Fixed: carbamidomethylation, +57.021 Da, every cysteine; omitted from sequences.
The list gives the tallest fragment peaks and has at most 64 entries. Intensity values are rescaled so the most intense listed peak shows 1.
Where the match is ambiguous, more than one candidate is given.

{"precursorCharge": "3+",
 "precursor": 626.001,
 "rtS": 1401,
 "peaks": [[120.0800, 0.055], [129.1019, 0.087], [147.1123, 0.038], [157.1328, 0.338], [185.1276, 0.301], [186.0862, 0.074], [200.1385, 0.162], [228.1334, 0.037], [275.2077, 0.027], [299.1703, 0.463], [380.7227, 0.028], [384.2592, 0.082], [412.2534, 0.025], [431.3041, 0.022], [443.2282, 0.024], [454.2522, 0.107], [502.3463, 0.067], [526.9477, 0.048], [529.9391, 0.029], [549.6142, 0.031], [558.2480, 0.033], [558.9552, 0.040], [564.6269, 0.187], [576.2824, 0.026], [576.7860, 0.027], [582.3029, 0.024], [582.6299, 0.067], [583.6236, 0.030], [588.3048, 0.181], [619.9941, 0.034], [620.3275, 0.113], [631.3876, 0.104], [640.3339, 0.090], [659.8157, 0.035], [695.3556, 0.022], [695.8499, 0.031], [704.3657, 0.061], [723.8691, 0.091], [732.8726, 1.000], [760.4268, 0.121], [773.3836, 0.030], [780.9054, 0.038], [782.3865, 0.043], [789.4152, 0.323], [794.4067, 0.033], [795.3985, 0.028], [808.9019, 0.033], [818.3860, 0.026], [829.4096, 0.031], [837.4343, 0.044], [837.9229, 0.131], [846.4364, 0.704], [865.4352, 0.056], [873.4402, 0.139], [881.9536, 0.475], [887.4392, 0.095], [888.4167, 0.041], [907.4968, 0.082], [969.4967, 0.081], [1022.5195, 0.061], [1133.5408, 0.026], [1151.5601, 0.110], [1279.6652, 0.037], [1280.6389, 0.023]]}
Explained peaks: y(1) +K 147.1123; y(2) +K 275.2077; y(3) +R 431.3041; y(4) +A 502.3463; y(5) +E 631.3876; y(6) +E 760.4268; y(6)^2+ 380.7227; y(7) +F 907.4968; y(7)^2+ 454.2522; y(8) +D 1022.5195; y(9) +E 1151.5601; y(9)^2+ 576.2824; y(10) +K 1279.6652; y(10)^2+ 640.3339; y(11)^2+ +Q 704.3657; y(12)^2+ +G 732.8726; y(13)^2+ +I 789.4152; y(14)^2+ +N 846.4364; y(14)^3+ 564.6269; y(15)^2+ +A 881.9536; y(15)^3+ 588.3048; b(2) +LA 185.1276; b(3) +N 299.1703; b(4) +I 412.2534; b(9) 969.4967; b(15)^2+ 865.4352; y(1)-18 129.1019; y(11)-18^2+ 695.3556; y(11)-17^2+ 695.8499; y(12)-18^2+ 723.8691; y(13)-17^2+ 780.9054; y(14)-17^2+ 837.9229; y(15)-17^2+ 873.4402; b(8)-17 837.4343; a(2) 157.1328; a(4) 384.2592; parent-18^3+ 619.9941; parent-17^3+ 620.3275; int. AN 186.0862; int. NI-28 200.1385; int. NI 228.1334; F immonium 120.0800; y(9)^2+ M+1 576.7860
Proposed peptide: LANIGQKEDFEEARKK
Probability: 0.99
Other candidates: none
Modified residues: none
Monoisotopic mass: 1874.9850 Da
Protein: Argininosuccinate synthase (ASS1, P00966)
Order taken from the database: none

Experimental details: The biological material was derived from Homo sapiens. Precursors were fragmented using HCD.